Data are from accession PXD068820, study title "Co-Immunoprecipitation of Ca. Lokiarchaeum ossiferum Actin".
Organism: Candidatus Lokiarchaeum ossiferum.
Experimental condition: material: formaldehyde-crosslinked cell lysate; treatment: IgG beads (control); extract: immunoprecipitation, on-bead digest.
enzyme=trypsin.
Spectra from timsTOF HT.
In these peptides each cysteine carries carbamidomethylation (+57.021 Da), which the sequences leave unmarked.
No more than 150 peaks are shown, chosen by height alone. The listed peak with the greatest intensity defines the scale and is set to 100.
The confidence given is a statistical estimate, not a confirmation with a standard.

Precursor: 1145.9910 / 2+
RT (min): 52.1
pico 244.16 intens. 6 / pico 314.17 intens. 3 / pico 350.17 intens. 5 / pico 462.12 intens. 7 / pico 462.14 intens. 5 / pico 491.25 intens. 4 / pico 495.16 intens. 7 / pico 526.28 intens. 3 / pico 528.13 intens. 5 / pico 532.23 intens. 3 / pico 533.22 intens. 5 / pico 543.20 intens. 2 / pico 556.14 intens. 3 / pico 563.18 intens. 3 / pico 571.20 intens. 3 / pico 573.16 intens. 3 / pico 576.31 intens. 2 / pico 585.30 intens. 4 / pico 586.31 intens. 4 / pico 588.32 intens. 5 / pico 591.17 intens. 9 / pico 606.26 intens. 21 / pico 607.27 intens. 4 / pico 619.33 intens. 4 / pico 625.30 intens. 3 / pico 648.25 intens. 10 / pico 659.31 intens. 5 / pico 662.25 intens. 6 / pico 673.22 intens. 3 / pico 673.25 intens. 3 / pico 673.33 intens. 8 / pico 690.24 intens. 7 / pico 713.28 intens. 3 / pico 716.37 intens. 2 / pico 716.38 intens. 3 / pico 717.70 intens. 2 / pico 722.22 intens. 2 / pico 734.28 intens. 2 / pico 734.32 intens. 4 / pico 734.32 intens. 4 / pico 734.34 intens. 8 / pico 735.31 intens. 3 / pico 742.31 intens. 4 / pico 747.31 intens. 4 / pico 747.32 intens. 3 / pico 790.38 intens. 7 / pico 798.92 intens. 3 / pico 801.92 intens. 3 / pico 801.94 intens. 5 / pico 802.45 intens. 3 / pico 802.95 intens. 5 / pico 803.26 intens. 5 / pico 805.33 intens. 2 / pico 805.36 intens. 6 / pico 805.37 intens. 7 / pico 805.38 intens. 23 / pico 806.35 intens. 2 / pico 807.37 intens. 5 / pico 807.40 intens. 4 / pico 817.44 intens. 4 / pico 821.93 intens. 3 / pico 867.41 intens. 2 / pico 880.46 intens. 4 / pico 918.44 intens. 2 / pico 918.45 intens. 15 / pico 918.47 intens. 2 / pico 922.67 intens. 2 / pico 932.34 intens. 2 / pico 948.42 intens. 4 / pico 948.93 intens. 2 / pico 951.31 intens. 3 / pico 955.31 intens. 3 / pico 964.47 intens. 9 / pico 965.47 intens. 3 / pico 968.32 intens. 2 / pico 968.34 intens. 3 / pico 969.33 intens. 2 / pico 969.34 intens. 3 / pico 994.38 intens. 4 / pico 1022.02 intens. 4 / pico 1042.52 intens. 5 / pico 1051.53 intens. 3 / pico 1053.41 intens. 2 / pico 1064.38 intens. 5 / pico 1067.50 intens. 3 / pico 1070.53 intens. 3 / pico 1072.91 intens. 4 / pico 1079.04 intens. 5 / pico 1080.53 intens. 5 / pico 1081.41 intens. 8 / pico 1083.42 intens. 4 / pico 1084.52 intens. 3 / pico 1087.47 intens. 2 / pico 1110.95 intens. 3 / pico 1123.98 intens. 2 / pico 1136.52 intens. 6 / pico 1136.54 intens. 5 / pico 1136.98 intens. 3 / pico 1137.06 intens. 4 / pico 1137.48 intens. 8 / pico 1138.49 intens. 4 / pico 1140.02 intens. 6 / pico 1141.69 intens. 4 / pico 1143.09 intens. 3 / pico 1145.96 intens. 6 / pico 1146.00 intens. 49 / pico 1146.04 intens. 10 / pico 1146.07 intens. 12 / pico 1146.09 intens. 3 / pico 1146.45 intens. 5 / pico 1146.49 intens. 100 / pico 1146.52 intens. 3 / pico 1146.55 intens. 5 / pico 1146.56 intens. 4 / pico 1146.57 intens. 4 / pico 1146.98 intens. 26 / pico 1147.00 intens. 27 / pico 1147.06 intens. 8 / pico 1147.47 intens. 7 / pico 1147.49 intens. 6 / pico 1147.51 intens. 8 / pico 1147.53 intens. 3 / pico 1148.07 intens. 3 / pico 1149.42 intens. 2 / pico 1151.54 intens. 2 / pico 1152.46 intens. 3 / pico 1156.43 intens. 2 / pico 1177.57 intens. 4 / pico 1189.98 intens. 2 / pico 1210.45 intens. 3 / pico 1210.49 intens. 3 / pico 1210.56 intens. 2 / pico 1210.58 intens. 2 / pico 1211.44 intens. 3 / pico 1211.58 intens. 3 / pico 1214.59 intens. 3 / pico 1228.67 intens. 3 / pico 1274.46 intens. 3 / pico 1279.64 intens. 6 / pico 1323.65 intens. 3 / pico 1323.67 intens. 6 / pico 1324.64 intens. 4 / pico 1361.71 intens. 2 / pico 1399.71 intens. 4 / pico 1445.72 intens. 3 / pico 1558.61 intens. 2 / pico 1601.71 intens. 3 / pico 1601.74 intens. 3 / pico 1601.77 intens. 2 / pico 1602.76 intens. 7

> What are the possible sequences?
CDADEVDYIEYLAQDENTK [99%]

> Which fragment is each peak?
y5: 606.26
y8: 918.45
b5: 591.17
b9: 1081.41
precursor-NH3++: 1137.48
y7: 805.37
b6: 690.24
a6: 662.25
y6: 734.32
y4: 491.25
y5 13C: 607.27
y11 13C: 1324.64
b5-H2O: 573.16
y11: 1323.65
b8: 968.34
y13: 1601.74
precursor-H2O++: 1136.98
a5: 563.18
y10 13C: 1211.58
b10: 1210.45
y10: 1210.58

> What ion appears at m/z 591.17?
m/z: 591.17 | Ion: b5 | Description: the first 5 residues (CDADE), charge 1+

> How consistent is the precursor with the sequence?
Theoretical m/z 1145.9864; mass error +4.0 ppm.